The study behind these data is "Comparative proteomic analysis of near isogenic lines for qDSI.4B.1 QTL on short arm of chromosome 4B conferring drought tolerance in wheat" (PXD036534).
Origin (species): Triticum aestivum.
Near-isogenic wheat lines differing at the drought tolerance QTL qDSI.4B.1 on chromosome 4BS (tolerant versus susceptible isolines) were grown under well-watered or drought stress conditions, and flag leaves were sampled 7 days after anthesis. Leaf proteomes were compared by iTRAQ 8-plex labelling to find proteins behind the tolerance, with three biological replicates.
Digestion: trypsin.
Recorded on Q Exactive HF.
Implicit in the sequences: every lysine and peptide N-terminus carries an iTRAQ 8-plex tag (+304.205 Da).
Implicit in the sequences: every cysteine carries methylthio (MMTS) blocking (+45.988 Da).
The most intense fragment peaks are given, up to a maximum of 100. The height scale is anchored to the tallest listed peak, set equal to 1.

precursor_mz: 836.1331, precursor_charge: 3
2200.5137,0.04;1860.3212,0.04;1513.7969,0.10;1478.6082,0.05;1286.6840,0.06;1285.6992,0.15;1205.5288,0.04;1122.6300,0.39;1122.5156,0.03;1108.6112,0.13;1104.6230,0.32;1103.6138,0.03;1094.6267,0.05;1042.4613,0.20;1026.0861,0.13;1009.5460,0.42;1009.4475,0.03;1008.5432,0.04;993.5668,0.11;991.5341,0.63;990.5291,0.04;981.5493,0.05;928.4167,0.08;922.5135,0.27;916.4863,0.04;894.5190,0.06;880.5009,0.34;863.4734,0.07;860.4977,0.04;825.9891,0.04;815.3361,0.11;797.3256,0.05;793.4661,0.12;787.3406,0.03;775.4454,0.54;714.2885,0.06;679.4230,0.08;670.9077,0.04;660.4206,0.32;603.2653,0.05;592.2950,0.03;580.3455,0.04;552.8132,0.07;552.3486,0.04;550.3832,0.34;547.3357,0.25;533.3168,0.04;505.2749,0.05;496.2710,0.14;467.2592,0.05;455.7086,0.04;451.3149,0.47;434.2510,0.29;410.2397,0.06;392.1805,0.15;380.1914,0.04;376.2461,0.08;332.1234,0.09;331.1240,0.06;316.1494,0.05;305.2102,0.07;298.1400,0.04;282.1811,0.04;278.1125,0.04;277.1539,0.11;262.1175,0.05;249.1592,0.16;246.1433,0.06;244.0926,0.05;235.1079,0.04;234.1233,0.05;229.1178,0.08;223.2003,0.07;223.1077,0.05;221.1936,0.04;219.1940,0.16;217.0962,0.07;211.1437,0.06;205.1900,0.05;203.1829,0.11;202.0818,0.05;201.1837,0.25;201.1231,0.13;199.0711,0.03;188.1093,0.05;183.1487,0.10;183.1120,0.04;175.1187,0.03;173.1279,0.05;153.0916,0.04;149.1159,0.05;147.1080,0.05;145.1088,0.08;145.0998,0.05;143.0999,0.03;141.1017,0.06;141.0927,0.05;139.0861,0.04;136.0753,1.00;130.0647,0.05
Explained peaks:
- y1 +K, 451.3149
- y2 +V, 550.3832
- y3 +E, 679.4230
- y4 +N, 793.4661
- y5 +S, 880.5009
- y7 +DI, 1108.6112
- b1 +E, 434.2510
- b2 +L, 547.3357
- b3 +L, 660.4206
- b4 +D, 775.4454
- b5 +F, 922.5135
- b6 +S, 1009.5460
- b7 +I, 1122.6300
- b8 +Y, 1285.6992
- b10 +LD, 1513.7969
- y5-NH3, 863.4734
- b6-H2O, 991.5341
- b7-H2O, 1104.6230
- a5, 894.5190
- a6, 981.5493
- a7, 1094.6267
- internal-SI-CO, 173.1279
- internal-SI-H2O, 183.1120
- internal-SI, 201.1231
- internal-SN, 202.0818
- internal-FS-H2O, 217.0962
- internal-LD, 229.1178
- internal-FS, 235.1079
- internal-NE, 244.0926
- internal-IY-CO, 249.1592
- internal-IY, 277.1539
- internal-DIS-H2O, 298.1400
- internal-DIS, 316.1494
- internal-SNE, 331.1240
- internal-YLD, 392.1805
- imm Y, 136.0753
- cleaved tag, 305.2102
Leading candidate: ELLDFSIYLDISNEVK [0.99]
Modified residues: only the fixed ones
Molecular formula: C101[13C]14H184N24[15N]2O35
Calculated monoisotopic mass: 2505.3828 Da
Precursor error: -2.1 ppm
Bond coverage: 15 of 15
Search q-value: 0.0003
Measured neutral mass: 2505.377 Da
Residues the ladder does not order: none